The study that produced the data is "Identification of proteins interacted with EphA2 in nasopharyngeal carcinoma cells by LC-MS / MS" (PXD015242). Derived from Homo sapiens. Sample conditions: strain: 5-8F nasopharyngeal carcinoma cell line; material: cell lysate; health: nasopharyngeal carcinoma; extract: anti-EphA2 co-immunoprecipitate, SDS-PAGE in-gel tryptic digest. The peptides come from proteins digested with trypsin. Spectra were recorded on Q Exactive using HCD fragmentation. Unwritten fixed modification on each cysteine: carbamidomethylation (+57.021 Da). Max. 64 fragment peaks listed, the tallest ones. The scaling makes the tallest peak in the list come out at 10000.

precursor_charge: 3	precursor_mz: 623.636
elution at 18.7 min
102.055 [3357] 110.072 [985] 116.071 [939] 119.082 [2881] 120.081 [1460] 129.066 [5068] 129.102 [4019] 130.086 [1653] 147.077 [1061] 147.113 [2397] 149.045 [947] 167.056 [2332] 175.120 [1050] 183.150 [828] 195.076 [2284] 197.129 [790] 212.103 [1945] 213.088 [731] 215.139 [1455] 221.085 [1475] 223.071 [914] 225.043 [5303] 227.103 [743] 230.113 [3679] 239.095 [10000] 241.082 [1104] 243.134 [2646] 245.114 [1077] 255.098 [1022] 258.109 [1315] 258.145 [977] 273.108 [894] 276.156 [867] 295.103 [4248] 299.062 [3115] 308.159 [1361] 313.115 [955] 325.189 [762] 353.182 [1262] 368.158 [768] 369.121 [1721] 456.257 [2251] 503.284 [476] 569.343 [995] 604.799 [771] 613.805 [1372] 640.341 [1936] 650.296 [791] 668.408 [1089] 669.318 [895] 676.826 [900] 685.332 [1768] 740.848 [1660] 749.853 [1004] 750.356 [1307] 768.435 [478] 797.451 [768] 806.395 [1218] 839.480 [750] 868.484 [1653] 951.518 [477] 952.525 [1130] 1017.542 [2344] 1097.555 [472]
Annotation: 147.113 (y1 +K), 276.156 (y2 +E), 503.284 (y4 +NL), 640.341 (y5 +H), 768.435 (y6 +K), 839.480 (y7 +A), 1097.555 (y9 +EE), 613.805 (y10++ +E), 685.332 (y11++ +E(+14.02)), 749.853 (y12++ +E), 806.395 (y13++ +L), 258.109 (b2 +EQ), 129.102 (y1-H2O), 130.086 (y1-NH3), 258.145 (y2-H2O), 604.799 (y10-H2O++), 676.826 (y11-NH3++), 740.848 (y12-H2O++), 241.082 (b2-NH3), 353.182 (b3-H2O), 102.055 (a1), 230.113 (a2), 110.072 (H immonium), 750.356 (y12++ isotope)
Best hit: EQLEE(+14.02)EEEAKHNLEK
Certainty: 80%
Other possibilities: EQLEEE(+14.02)EEAKHNLEK (5%)